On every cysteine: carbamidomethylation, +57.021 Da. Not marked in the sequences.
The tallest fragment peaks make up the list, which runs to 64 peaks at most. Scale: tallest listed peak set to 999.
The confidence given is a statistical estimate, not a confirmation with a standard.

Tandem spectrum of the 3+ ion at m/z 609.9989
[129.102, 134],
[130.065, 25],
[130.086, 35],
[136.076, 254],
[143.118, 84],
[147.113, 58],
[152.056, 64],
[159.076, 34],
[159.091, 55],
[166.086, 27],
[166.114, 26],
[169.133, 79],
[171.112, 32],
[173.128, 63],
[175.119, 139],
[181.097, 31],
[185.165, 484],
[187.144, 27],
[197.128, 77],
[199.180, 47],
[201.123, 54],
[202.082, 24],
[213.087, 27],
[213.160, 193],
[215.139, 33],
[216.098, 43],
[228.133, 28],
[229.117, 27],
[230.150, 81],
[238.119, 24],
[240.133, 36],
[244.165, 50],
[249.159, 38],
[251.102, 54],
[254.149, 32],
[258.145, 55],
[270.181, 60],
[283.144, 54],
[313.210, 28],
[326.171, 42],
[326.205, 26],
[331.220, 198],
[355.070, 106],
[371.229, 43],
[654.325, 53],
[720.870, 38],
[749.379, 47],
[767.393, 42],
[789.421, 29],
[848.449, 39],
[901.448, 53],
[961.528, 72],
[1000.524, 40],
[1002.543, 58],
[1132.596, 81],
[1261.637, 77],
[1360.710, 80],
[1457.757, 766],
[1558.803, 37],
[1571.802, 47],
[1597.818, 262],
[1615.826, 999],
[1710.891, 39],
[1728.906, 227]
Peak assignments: y14 1615.826, y12 1457.757, a2 185.165, y14-H2O 1597.818, y15 1728.906, y2 331.220, b2 213.160, y1 175.119, internal LG-CO 143.118, y9 1132.596, y11 1360.710, internal PV-CO 169.133, internal PV 197.128, y10 1261.637, b3 270.181, internal VE-CO 201.123, b4 371.229, internal PVE 326.171, y15-H2O 1710.891, y12-NH3(2+) 720.870, y13 1558.803, internal GT 159.076, internal TI 215.139, internal LG 171.112, y6 789.421, y2-H2O 313.210, internal TI-CO 187.144, internal VE 229.117, y2(2+) 166.114
Proposed peptide: VLGTPVETIELTEDRR - 99%
Modified residues: none
Calculated mass: 1826.9738 Da
Error: +0.6 ppm
Share of listed intensity explained: 69%
Bond coverage: 10 of 15
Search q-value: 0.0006

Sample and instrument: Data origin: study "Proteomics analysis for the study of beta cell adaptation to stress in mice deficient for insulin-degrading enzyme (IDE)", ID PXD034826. Species sampled: Mus musculus. Sample conditions: strain: NOD; material: pancreatic islets. The digest was prepared with trypsin. Instrument: timsTOF. Fragments with a clear isotope pattern were recalculated as singly charged ions.